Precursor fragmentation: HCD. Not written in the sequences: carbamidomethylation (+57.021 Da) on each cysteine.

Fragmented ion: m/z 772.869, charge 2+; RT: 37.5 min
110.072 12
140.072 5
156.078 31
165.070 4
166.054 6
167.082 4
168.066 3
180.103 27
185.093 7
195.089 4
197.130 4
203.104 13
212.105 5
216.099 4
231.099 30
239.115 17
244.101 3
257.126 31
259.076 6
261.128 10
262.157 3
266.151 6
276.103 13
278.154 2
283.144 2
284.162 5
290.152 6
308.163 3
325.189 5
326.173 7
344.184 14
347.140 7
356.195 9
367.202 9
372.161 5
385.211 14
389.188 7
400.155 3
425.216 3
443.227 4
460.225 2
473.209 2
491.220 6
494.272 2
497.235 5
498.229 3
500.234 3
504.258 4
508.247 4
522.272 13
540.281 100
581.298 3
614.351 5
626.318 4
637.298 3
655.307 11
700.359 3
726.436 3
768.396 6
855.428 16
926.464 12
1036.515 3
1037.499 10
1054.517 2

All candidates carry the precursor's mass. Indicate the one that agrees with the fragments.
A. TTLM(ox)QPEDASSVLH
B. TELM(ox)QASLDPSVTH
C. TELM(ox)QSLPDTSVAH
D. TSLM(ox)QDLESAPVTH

Answer: B
b and y ions matched: 2 for A, 13 for B, 6 for C and 3 for D.

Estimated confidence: near certain
Assignments:
110.07  H immonium
156.08  y1
167.08  internal PS-18
185.09  internal PS
203.10  a2
231.10  b2
239.12  y2-18
257.13  y2
261.13  internal LM(ox)
266.15  internal PSV-18
276.10  internal M(ox)Q
284.16  internal PSV
326.17  b3-18
344.18  b3
347.14  internal M(ox)QA
356.20  y3
385.21  internal PSVT
389.19  internal LM(ox)Q
425.22  y4-18
443.23  y4
460.23  internal LM(ox)QA
473.21  b4-18
491.22  b4
522.27  y5-18
540.28  y5
626.32  b6-64
637.30  y6-18
655.31  y6
768.40  y7
855.43  y8
926.46  y9
1036.52  y10-18
1037.50  y10-17
1054.52  y10